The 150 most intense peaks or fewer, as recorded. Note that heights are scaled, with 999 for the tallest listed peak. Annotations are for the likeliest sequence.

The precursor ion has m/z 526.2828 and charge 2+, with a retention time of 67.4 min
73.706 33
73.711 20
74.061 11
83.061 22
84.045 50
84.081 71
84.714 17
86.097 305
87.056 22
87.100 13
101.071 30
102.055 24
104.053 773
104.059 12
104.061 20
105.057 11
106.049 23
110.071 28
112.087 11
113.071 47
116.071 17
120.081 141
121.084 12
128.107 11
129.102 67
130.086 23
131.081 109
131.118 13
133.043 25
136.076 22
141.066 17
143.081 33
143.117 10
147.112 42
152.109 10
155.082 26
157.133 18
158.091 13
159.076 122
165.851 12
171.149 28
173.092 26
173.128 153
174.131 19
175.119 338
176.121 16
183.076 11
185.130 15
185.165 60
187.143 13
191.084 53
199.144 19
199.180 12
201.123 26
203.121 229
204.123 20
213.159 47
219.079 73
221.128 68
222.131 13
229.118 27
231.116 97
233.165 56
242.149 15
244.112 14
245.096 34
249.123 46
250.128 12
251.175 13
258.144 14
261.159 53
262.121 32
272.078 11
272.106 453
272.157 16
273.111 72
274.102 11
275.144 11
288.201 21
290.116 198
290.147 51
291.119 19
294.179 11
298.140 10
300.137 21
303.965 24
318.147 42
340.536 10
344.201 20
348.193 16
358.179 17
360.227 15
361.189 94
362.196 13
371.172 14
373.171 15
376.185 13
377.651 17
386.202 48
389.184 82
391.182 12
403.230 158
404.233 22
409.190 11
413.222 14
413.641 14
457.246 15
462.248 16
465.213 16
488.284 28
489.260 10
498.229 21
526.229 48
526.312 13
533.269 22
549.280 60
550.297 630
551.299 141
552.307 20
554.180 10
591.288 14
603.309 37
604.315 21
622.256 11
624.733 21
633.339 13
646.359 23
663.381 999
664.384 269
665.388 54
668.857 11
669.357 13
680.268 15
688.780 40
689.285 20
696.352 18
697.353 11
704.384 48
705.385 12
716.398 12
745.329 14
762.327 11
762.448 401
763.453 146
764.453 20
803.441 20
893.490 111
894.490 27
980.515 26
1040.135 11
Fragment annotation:
mz,ion
175.119,y1
290.147,y2
403.230,y3
550.297,y4
663.381,y5
762.448,y6
893.490,y7
980.515,y8
159.076,b2
290.116,b3
389.184,b4
158.091,y1-NH3
386.202,y3-NH3
533.269,y4-NH3
646.359,y5-NH3
141.066,b2-H2O
272.106,b3-H2O
371.172,b4-H2O
131.081,a2
262.121,a3
361.189,a4
185.165,int VL-CO
191.084,int SM-CO
201.123,int LD-CO
203.121,int MV-CO
213.159,int VL
219.079,int SM
229.118,int LD
231.116,int MV
233.165,int LF-CO
261.159,int LF
300.137,int SMV-H2O
318.147,int SMV
344.201,int MVL
360.227,int VLF
376.185,int FLD
86.097,imm L/I
104.053,imm M
112.087,imm R-NH3
120.081,imm F
87.100,imm L/I+i
105.057,imm M+i
121.084,imm F+i
176.121,y1+i
204.123,int MV-CO+i
273.111,b3-H2O+i
291.119,b3+i
362.196,a4+i
404.233,y3+i
551.299,y4+i
552.307,y4+2i
664.384,y5+i
665.388,y5+2i
763.453,y6+i
764.453,y6+2i
894.490,y7+i
Top candidate: ASMVLFLDR
Assignment confidence: confident, 99%
PTMs: none; Molecular formula: C47H78N12O13S; Theoretical neutral mass: 1050.5532 Da

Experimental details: The sample originates from Mus musculus. The enzyme used for digestion was trypsin. Precursors were fragmented using HCD; instrument: Q Exactive HF.